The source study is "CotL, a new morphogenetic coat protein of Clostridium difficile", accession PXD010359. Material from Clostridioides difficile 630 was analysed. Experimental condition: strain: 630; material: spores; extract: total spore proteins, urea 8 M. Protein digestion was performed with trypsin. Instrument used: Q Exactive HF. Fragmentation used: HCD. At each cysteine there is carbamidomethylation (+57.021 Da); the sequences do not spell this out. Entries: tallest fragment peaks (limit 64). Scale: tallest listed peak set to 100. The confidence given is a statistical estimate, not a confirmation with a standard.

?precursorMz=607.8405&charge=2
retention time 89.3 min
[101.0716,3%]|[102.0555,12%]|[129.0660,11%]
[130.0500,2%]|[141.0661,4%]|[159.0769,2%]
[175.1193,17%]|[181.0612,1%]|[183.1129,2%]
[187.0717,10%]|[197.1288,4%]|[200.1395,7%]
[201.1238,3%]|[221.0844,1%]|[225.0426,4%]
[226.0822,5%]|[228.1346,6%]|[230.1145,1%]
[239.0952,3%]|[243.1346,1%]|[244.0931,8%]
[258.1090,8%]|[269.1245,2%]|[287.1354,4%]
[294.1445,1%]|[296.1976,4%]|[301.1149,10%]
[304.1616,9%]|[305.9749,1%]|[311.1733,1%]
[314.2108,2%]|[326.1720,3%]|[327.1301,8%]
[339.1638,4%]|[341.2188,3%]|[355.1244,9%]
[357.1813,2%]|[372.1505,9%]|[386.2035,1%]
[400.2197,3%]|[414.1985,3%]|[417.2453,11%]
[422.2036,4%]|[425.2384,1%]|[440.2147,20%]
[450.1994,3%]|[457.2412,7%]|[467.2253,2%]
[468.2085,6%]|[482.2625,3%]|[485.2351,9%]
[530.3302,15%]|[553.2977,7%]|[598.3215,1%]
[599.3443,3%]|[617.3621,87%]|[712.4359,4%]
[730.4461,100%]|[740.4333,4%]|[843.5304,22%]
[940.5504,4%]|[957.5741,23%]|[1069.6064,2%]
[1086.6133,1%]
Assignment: AGENLLSLLER, 99%
Calculated monoisotopic mass: 1213.6667 Da | Precursor error: -0.2 ppm | Bond coverage: 9 of 10 | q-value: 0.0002 | Species: Clostridioides difficile | Residues the ladder does not order: A1-G2
Annotated peaks:
- 175.12: y1 +R
- 304.16: y2 +E
- 417.25: y3 +L
- 530.33: y4 +L
- 617.36: y5 +S
- 730.45: y6 +L
- 843.53: y7 +L
- 957.57: y8 +N
- 1086.61: y9 +E
- 129.07: b2 +AG
- 258.11: b3 +E
- 372.15: b4 +N
- 485.24: b5 +L
- 598.32: b6 +L
- 287.14: y2-NH3
- 400.22: y3-NH3
- 712.44: y6-H2O
- 940.55: y8-NH3
- 355.12: b4-NH3
- 467.23: b5-H2O
- 468.21: b5-NH3
- 101.07: a2
- 230.11: a3
- 457.24: a5
- 159.08: int(GE-CO)
- 183.11: int(LS-H2O)
- 187.07: int(GE)
- 200.14: int(NL-CO)
- 201.12: int(LS)
- 226.08: int(EN-H2O)
- 228.13: int(NL)
- 243.13: int(LE)
- 244.09: int(EN)
- 301.11: int(GEN)
- 341.22: int(NLL)
- 414.20: int(GENL)
- 102.06: imm. E